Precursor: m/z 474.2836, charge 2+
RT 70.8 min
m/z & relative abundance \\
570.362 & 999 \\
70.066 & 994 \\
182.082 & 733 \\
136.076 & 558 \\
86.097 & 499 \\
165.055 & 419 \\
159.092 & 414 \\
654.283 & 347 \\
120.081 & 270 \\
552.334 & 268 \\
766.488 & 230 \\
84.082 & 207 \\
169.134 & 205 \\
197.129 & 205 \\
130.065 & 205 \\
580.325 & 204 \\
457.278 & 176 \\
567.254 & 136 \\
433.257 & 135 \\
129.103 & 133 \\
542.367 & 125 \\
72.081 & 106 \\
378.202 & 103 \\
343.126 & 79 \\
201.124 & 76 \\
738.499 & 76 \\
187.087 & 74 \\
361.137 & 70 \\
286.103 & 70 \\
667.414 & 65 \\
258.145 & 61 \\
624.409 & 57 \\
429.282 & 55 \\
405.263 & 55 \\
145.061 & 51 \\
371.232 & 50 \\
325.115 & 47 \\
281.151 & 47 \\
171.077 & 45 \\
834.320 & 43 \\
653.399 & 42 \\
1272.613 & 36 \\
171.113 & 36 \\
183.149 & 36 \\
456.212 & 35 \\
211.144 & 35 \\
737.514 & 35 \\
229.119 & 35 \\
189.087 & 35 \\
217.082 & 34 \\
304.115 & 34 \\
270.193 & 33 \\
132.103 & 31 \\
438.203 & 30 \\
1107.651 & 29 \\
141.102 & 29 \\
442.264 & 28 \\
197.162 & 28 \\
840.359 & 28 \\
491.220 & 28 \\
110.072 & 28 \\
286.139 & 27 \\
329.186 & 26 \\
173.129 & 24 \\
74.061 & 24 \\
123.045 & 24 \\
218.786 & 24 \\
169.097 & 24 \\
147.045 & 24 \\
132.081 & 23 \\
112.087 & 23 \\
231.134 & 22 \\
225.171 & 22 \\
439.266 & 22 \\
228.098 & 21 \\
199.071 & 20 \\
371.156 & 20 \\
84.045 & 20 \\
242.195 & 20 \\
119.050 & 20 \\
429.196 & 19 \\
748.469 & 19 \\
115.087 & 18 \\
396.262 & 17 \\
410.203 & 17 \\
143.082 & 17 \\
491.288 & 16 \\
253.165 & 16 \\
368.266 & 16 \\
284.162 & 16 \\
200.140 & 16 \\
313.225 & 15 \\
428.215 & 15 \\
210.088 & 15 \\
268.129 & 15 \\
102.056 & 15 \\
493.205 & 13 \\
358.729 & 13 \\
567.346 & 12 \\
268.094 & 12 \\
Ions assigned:
182.08  y1
281.15  y2
378.20  y3
491.29  y4
200.14  b2
457.28  b5
570.36  b6
667.41  b7
766.49  b8
439.27  b5-H2O
748.47  b8-H2O
429.28  a5
542.37  a6
145.06  internal SG
169.13  internal PV-CO
171.11  internal GI
183.15  internal LP-CO
197.13  internal PV
211.14  internal LP
258.15  internal SGI
371.23  internal SGIL
70.07  immonium P
72.08  immonium V
84.08  immonium K-NH3
86.10  immonium L/I
136.08  immonium Y
Suggested sequence: KASGILPVY
Confidence: fair
Other possibilities: KTVQIPVY (speculative)
The fragments do not clearly separate these candidates.

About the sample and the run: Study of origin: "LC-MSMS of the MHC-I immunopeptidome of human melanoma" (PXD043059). Organism(s): Homo sapiens. Note that the peptides were measured with no protease digestion. The instrument used was orbitrap.